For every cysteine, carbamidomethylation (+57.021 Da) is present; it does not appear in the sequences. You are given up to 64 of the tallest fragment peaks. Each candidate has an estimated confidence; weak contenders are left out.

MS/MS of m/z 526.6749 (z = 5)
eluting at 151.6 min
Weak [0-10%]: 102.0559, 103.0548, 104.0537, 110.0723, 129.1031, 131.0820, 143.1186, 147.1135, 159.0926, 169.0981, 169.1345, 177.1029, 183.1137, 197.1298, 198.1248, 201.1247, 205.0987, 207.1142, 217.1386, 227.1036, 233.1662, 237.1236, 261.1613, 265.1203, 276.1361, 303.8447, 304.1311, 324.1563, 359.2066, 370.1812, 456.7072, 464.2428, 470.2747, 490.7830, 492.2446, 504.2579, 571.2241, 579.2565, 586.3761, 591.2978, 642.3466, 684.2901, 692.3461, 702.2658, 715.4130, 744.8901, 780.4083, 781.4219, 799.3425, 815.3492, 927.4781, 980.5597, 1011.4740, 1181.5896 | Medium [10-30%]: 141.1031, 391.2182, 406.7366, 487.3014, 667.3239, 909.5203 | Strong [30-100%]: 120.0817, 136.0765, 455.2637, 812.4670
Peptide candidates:
1. LNDGHFMPVLGFGTYAPPEVPRSK [strong, 90%]
Mods: none; Elemental formula: C121H181N31O33S; Mass error: +8.4 ppm; Explained intensity: 76%; Bond coverage: 11 of 23; Residues the ladder does not order: L1-M7, L10-G11, F12-Y15, P21-S23
Fragment assignments: 102.0559: imm E, 104.0537: imm M, 110.0723: imm H, 120.0817: imm F, 129.1031: y1-H2O, 136.0765: imm Y, 141.1031: int AP-CO, 147.1135: y1, 169.0981: int AP, 169.1345: int PV-CO, 177.1029: int GF-CO, 197.1298: int PV, 205.0987: int GF, 227.1036: int PE, 237.1236: int TY-CO, 265.1203: int TY, 303.8447: y8+++, 324.1563: int PPE, 406.7366: y7++, 455.2637: y8++, 456.7072: b8++, 470.2747: y4-NH3, 487.3014: y4, 490.7830: y9++, 586.3761: y5, 591.2978: b11++, 642.3466: y12-H2O++, 715.4130: y6, 812.4670: y7, 815.3492: b7, 909.5203: y8, 980.5597: y9, 1011.4740: b9, 1181.5896: b11

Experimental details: Sampled organism(s): Homo sapiens. The sample: method: Q Exactive, LC-MS/MS. For digestion, trypsin was used. Which fragmentation method? HCD.